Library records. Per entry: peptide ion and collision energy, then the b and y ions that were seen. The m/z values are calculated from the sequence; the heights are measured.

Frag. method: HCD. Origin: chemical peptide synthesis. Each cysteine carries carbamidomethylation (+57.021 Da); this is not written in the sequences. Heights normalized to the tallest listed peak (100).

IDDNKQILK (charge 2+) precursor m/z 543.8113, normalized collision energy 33
<peaks>
    147.113 : 73 [y1]
    229.118 : 12 [b2]
    260.197 : 25 [y2]
    344.145 : 8 [b3]
    487.269 : 80 [y8++]
    714.342 : 58 [b6]
    827.426 : 25 [b7]
    973.531 : 100 [y8]
</peaks>

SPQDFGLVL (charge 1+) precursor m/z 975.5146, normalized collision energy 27
<peaks>
    185.092 : 3 [b2]
    231.170 : 2 [y2]
    313.151 : 6 [b3]
    428.178 : 41 [b4]
    548.344 : 4 [y5]
    575.246 : 39 [b5]
    632.267 : 28 [b6]
    663.371 : 2 [y6]
    745.352 : 100 [b7]
    791.430 : 4 [y7]
    844.420 : 98 [b8]
    888.483 : 5 [y8]
</peaks>

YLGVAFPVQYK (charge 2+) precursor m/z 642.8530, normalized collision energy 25
<peaks>
    147.113 : 2 [y1]
    277.155 : 44 [b2]
    310.176 : 4 [y2]
    334.176 : 35 [b3]
    433.245 : 13 [b4]
    438.235 : 4 [y3]
    504.282 : 8 [b5]
    537.303 : 1 [y4]
    561.321 : 3 [y10++]
    634.356 : 46 [y5]
    651.350 : 5 [b6]
    781.424 : 41 [y6]
    852.461 : 82 [y7]
    951.530 : 9 [y8]
    975.530 : 1 [b9]
    1008.551 : 100 [y9]
    1121.635 : 4 [y10]
</peaks>

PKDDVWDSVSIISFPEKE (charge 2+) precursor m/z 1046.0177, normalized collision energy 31
<peaks>
    148.060 : 2 [y1]
    226.155 : 15 [b2]
    276.155 : 31 [y2]
    341.182 : 10 [b3]
    405.198 : 3 [y3]
    456.209 : 11 [b4]
    502.251 : 100 [y4]
    555.277 : 18 [b5]
    649.319 : 21 [y5]
    736.351 : 28 [y6]
    741.357 : 12 [b6]
    849.435 : 17 [y7]
    856.384 : 12 [b7]
    943.416 : 7 [b8]
    962.519 : 8 [y8]
    972.491 : 3 [b17++]
    997.491 : 2 [y17++]
    1042.484 : 13 [b9]
    1049.551 : 11 [y9]
    1129.516 : 9 [b10]
    1148.620 : 6 [y10]
    1235.652 : 7 [y11]
    1242.600 : 10 [b11]
    1350.679 : 7 [y12]
    1355.684 : 12 [b12]
    1442.716 : 5 [b13]
    1536.758 : 10 [y13]
    1589.785 : 10 [b14]
</peaks>

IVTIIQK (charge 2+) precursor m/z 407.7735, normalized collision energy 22
<peaks>
    147.113 : 2 [y1]
    213.160 : 30 [b2]
    275.171 : 4 [y2]
    314.207 : 2 [b3]
    388.255 : 7 [y3]
    501.340 : 4 [y4]
    602.387 : 100 [y5]
    701.456 : 17 [y6]
</peaks>